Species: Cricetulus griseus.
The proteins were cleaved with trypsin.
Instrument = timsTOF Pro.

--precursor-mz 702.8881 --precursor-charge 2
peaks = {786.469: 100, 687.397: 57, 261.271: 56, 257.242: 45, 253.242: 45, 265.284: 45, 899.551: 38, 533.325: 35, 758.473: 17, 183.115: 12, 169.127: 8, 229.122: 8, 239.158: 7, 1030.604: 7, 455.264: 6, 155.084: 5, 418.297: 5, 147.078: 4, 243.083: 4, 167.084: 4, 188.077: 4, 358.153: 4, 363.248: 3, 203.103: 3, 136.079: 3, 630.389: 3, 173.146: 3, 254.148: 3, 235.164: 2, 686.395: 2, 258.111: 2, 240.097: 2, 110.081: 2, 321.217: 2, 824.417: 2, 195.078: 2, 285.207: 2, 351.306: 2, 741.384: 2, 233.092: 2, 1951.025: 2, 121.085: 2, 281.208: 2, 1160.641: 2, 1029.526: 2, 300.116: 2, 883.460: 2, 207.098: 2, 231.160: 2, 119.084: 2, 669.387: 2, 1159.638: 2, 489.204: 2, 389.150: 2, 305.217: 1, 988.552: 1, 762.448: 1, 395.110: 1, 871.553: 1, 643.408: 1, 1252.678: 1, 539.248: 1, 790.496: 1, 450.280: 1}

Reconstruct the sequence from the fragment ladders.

From precursor m/z 702.8881 and charge 2+, the neutral mass comes to 1403.762 Da.

b ions read from the N-terminal end; the starting point is a proton (1.007):
b1 418.297: +417.290 = L/I with the terminal +304.21
b2 533.325: +115.028 = D
b3 630.389: +97.064 = P
b4 687.397: +57.008 = G
b5 786.469: +99.072 = V
b6 899.551: +113.082 = L/I
b7 1030.604: +131.053 = M
b8 1159.638: +129.034 = E
Step from the last b ion to MH+ less water: 227.12 = a gap that fits A + R, or L/I + N, or Q + V (order open)

These singly charged ions give only part of the sequence: [TMTpro]-LDPGVLME(227.12 Da). Leu and Ile weigh the same, so both are written L.

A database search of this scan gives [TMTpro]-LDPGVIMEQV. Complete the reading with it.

QV accounts for the 227.12 gap (calc. 227.127).
The whole peptide comes to 1403.765 Da, against 1403.762 measured.

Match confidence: 99%
Annotation:
* 418.297 = b1
* 533.325 = b2
* 630.389 = b3
* 687.397 = b4
* 786.469 = b5
* 899.551 = b6
* 1030.604 = b7
* 1159.638 = b8
* 229.122 = y2-NH3
* 489.204 = y4-NH3
* 669.387 = b4-H2O
* 758.473 = a5
* 871.553 = a6
* 240.097 = EQ-H2O internal
* 254.148 = PGV internal
* 258.111 = EQ internal
* 389.150 = MEQ internal
* 305.217 = whole tag
* 1160.641 = b8 M+1